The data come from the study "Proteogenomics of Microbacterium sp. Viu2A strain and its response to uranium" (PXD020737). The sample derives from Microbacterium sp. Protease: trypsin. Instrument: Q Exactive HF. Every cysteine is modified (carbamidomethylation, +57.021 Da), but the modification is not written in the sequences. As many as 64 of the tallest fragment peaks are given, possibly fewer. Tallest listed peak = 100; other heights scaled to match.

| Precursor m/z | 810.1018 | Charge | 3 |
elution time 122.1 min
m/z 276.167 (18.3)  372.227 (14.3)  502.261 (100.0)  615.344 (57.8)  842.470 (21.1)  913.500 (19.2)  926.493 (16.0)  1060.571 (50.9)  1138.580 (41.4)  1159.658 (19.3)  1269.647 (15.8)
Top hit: VPYDPQIAGGGTIVFANLLPETR, high, 90%
Modifications: none
Formula: C111H174N28O33
Theoretical neutral mass: 2427.2798 Da
Mass error: +1.5 ppm
Intensity explained: 81%
Cleavages seen: 7 of 22
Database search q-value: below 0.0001
Observed mass: 2427.284 Da
Explained peaks:
m/z 276.167 (18.3)[y2]  372.227 (14.3)[n/a]  502.261 (100.0)[y4]  615.344 (57.8)[y5]  842.470 (21.1)[y7]  913.500 (19.2)[y8]  926.493 (16.0)[n/a]  1060.571 (50.9)[y9]  1138.580 (41.4)[n/a]  1159.658 (19.3)[y10]  1269.647 (15.8)[b13]